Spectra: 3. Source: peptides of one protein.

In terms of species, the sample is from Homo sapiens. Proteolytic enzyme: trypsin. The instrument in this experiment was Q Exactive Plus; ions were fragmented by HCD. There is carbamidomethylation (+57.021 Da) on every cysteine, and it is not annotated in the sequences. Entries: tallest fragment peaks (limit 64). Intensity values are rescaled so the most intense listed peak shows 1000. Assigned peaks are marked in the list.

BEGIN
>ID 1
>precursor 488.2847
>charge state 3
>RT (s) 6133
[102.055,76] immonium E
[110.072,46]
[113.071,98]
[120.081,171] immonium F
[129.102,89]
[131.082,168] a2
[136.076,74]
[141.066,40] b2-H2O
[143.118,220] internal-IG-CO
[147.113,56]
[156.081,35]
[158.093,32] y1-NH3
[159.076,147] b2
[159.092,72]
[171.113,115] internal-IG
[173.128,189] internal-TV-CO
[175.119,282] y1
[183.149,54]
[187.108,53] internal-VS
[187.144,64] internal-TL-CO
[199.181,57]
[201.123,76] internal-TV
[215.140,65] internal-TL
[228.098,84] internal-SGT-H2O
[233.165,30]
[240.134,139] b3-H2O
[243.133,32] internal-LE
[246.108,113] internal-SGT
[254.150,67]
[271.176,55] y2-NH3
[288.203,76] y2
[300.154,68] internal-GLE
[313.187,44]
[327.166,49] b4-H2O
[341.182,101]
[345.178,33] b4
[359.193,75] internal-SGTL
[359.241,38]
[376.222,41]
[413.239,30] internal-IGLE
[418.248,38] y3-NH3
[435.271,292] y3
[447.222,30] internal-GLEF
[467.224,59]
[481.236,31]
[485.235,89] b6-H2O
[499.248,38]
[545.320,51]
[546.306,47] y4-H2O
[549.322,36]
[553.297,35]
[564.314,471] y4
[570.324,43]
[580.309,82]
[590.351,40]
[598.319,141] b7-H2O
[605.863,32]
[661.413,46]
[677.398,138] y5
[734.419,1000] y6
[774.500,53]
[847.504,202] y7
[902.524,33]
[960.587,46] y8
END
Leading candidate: GTVSGTLIGLEFIR, confident

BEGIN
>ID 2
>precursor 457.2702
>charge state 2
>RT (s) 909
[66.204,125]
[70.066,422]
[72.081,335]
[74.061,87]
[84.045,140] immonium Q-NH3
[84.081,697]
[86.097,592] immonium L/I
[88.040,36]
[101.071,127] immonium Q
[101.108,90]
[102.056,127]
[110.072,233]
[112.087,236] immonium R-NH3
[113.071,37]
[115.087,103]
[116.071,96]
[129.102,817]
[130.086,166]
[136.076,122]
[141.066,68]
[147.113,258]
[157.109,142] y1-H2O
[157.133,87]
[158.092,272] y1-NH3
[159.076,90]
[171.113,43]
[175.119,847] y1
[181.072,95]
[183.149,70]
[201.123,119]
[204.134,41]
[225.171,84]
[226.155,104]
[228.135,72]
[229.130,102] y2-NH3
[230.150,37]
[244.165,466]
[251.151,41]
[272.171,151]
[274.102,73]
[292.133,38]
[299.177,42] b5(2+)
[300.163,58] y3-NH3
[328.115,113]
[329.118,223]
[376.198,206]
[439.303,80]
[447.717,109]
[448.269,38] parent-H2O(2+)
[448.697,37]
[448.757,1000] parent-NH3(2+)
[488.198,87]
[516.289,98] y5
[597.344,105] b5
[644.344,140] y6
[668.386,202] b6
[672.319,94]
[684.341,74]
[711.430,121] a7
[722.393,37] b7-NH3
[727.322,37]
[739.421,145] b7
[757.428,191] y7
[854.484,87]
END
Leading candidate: RLQAQAAR, confident

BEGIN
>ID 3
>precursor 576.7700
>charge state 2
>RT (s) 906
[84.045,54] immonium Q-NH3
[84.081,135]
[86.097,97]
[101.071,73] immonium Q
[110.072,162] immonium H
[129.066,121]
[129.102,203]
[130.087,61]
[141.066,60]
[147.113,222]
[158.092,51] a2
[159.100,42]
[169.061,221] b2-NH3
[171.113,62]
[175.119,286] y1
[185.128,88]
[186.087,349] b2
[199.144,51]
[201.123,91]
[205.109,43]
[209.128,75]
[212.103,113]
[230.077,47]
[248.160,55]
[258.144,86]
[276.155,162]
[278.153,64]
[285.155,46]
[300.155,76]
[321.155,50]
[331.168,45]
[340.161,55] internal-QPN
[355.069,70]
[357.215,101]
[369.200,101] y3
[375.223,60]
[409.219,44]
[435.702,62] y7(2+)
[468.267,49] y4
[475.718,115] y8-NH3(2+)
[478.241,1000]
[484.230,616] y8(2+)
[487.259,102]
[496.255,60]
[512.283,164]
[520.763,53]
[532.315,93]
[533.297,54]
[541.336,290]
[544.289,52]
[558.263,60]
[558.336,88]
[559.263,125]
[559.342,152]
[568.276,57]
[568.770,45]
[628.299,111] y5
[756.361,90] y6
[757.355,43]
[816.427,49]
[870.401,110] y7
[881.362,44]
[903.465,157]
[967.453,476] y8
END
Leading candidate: GQPNQCVGHR, confident

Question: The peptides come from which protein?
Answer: Proprotein convertase subtilisin/kexin type 9 (PCSK9, Q8NBP7).

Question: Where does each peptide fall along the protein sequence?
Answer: RLQAQAAR (97-104), GTVSGTLIGLEFIR (259-272), GQPNQCVGHR (583-592).

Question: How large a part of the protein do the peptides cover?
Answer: The coverage comes to 32 of 692 residues, or 5%.